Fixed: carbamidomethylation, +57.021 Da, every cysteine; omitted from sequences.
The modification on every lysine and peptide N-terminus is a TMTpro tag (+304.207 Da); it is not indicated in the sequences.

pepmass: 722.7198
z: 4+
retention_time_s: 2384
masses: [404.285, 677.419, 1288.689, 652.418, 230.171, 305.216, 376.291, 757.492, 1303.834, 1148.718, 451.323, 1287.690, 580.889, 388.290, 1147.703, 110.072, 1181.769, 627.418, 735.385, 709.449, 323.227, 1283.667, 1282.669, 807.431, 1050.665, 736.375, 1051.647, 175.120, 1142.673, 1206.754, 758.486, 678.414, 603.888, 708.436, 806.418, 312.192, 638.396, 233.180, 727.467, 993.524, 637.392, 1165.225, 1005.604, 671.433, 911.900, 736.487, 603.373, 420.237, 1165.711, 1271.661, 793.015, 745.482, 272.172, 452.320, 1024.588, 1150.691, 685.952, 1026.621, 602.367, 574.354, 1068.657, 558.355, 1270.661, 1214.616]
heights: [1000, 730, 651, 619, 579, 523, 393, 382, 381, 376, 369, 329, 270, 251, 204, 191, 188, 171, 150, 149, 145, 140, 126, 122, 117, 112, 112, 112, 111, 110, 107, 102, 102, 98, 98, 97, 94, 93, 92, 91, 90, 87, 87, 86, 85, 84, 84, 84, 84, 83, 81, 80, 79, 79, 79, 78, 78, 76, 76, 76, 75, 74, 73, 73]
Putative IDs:
  VPGLGKPLTLPPKPEK | confident, 99%
Molecular formula: C111[13C]28H235N23[15N]8O32 | Calculated mass: 2886.8417 Da | Intensity explained: 47% | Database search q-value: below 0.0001 | Protein: 182 kDa tankyrase-1-binding protein (Tnks1bp1, P58871) | Protein positions: 1683-1698 | Protein's organism: Mus musculus | Precursor neutral mass: 2886.850 Da | Residues the ladder does not order: P2-G3, G5-K6, P7-L8, P12-K13, P14-E15
Identified fragments: 451.323 is y1 +K; 677.419 is y3 +PE; 1206.754 is y5 +PK; 603.888 is y5^2+; 1303.834 is y6 +P; 652.418 is y6^2+; 404.285 is b1 +V; 558.355 is b3 +PG; 671.433 is b4 +L; 580.889 is b6^2+ +GK; 685.952 is b8^2+ +PL; 736.487 is b9^2+ +T; 793.015 is b10^2+ +L; 727.467 is b9-H2O^2+; 376.291 is a1; 312.192 is int(PLT); 627.418 is int(PPK); 757.492 is int(PGLGK); 305.216 is intact tag

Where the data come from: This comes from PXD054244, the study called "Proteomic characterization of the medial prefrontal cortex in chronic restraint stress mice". Material from Mus musculus was analysed. The sample: material: medial prefrontal cortex. The proteins had been digested by trypsin. Measured on Orbitrap Fusion Lumos.